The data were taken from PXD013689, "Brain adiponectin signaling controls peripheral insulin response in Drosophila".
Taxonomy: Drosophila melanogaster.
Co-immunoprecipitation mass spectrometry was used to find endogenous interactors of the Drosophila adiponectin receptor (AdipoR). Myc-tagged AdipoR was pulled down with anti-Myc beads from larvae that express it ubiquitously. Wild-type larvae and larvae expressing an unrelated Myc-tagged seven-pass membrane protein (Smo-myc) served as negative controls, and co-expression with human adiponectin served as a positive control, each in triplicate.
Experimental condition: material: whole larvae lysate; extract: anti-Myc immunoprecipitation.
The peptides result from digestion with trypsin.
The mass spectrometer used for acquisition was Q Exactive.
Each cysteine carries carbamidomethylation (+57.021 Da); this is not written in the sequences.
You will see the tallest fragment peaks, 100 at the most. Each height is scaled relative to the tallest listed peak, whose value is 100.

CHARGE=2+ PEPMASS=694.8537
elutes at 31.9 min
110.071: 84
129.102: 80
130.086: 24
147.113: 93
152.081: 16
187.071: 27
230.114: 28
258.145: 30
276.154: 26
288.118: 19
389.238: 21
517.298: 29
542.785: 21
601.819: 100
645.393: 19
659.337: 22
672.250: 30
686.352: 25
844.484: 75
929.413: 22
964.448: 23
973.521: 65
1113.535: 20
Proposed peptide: ADTQEAQKQIEK
Estimated probability: 0.99
Modifications: none; Formula: C57H97N17O23; Calculated monoisotopic mass: 1387.6943 Da; Precursor mass error: -1.1 ppm; Matched intensity: 76%; Protein match: Laminin subunit gamma-1 (LanB2, P15215); Location: 1532-1543; Protein's organism: Drosophila melanogaster; Precursor neutral mass: 1387.693 Da
Annotation:
129.102	y1-H2O
130.086	y1-NH3
147.113	y1
187.071	b2
230.114	internal-TQ
258.145	y2-H2O
276.154	y2
288.118	b3
389.238	y3
517.298	y4
542.785	y9-NH3^2
601.819	y10^2
645.393	y5
659.337	y11^2
844.484	y7
973.521	y8